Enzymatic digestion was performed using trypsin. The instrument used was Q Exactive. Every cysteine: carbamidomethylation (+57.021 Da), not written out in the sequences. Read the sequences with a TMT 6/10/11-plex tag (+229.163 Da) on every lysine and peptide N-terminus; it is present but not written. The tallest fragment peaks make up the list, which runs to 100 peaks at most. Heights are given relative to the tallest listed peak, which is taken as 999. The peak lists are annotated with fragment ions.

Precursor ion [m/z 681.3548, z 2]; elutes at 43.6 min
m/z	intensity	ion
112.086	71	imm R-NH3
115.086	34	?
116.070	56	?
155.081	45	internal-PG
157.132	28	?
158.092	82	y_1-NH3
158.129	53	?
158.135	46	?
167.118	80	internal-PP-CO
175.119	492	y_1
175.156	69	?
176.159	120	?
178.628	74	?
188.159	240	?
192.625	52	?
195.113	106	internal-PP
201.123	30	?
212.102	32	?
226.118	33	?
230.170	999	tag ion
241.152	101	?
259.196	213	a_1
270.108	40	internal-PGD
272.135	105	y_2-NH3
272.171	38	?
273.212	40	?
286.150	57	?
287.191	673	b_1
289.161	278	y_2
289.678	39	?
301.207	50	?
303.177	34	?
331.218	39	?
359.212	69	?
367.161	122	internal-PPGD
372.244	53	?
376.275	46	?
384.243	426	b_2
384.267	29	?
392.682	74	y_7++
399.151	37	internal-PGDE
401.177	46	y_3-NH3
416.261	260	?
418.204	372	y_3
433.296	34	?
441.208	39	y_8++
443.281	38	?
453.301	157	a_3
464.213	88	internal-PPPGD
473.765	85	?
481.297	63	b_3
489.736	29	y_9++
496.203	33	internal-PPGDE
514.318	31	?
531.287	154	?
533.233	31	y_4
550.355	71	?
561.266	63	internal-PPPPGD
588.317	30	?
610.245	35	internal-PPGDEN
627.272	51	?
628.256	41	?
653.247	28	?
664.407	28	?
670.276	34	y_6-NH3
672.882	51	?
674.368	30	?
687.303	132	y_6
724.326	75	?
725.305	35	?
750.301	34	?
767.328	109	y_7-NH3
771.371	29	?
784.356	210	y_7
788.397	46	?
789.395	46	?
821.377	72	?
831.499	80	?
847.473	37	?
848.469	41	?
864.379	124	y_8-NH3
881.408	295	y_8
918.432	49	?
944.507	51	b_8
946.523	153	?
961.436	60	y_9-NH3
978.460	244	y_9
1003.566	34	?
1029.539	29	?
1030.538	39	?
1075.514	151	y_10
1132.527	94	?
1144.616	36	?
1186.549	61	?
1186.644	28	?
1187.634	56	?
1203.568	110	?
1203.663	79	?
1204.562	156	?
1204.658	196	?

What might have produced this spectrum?
GPPPPPGDENR
Probability: 99%
Probable co-eluting peptide: EKDDIQR (2+, m/z 681.39): y_2 at 303.18, y_3 at 416.26, y_4 at 531.29, b_3 at 831.50, b_4 at 946.52, y_6 at 1003.57